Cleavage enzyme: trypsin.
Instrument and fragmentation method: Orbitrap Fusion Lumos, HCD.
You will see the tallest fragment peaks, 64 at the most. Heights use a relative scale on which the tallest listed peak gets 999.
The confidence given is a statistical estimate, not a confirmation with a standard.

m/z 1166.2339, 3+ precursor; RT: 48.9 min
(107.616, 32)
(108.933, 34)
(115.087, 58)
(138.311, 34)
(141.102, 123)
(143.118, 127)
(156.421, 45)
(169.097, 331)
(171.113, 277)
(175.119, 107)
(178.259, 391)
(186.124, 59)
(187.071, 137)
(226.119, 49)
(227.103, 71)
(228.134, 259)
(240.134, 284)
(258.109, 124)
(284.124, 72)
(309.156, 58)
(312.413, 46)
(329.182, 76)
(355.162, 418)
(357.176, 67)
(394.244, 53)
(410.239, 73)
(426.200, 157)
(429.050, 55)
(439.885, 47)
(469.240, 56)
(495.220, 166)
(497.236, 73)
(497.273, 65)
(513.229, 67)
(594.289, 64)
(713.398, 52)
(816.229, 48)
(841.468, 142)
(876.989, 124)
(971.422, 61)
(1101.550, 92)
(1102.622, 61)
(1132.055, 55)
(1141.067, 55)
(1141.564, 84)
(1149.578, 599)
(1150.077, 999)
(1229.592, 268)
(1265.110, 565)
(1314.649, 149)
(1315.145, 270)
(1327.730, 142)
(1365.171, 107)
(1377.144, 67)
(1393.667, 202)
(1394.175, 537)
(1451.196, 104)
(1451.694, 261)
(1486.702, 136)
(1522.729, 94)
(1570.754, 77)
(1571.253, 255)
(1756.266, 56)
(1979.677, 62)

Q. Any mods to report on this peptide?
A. Yes, it has carbamidomethylation on C13, carbamidomethylation on C15 and carbamidomethylation on C16.

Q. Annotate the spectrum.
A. {"a2": 143.118, "b2": 171.113, "y1": 175.119, "b3": 228.134, "internal PAA": 240.134, "internal AGE": 258.109, "internal GEP": 284.124, "a4": 329.182, "internal AGEP": 355.162, "b4": 357.176, "internal PQAL": 410.239, "internal PQALS": 497.273, "internal PAADGT": 513.229, "y6-NH3": 713.398, "y15^2": 841.468, "y16^2": 876.989, "y10": 1102.622, "y20-NH3^2": 1141.067, "y20-NH3^2 isotope": 1141.564, "y20^2": 1149.578, "y20^2 isotope": 1150.077, "y21^2": 1229.592, "y22^2": 1265.110, "y23^2": 1314.649, "y23^2 isotope": 1315.145, "y12": 1327.730, "y24^2": 1365.171, "y25^2": 1393.667, "y25^2 isotope": 1394.175, "y26^2": 1451.196, "y26^2 isotope": 1451.694, "y27^2": 1486.702, "y29^2": 1570.754, "y29^2 isotope": 1571.253}

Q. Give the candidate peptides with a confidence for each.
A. VAGEPAADGTVAC[Carbamidomethyl]PC[Carbamidomethyl]C[Carbamidomethyl]QAPTRPQALSTNLQLSR
Posterior probability: 99%

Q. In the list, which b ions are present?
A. b2, b3 and b4.

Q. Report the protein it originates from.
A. Tripartite motif-containing protein 72 (Trim72, Q1XH17), residues 41 to 73.

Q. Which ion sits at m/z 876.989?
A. The m/z 876.989 peak is y16^2, meaning the last 16 residues (APTRPQALSTNLQLSR), charge 2+.